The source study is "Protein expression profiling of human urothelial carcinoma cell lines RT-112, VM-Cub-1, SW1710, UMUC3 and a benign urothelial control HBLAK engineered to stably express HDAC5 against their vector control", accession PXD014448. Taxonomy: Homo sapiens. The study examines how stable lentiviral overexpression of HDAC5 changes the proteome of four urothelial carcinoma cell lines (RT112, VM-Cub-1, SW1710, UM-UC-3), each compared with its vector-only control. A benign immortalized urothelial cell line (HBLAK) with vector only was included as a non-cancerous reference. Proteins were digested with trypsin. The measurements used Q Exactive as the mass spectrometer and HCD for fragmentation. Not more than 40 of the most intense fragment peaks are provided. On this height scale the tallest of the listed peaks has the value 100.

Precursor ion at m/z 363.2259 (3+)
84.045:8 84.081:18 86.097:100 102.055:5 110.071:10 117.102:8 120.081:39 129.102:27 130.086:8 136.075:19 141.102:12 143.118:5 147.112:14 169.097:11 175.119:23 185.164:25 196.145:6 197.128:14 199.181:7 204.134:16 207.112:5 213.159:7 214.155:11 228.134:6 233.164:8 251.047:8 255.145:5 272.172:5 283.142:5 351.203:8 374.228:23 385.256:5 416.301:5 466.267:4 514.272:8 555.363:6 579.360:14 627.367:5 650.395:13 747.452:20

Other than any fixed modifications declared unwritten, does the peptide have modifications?
Negative.

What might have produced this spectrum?
VQLPAYLKR (99%)

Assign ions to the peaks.
84.05 [imm(Q-NH3)]; 84.08 [imm(K-NH3)]; 86.10 [imm(L/I)]; 136.08 [imm(Y)]; 141.10 [internal PA-CO]; 169.10 [internal PA]; 175.12 [y1]; 228.13 [b2]; 374.23 [y6++]; 416.30 [y3]; 579.36 [y4]; 650.40 [y5]; 747.45 [y6]

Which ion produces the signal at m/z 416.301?
The m/z 416.301 peak is y3, meaning the last 3 residues (LKR), charge 1+.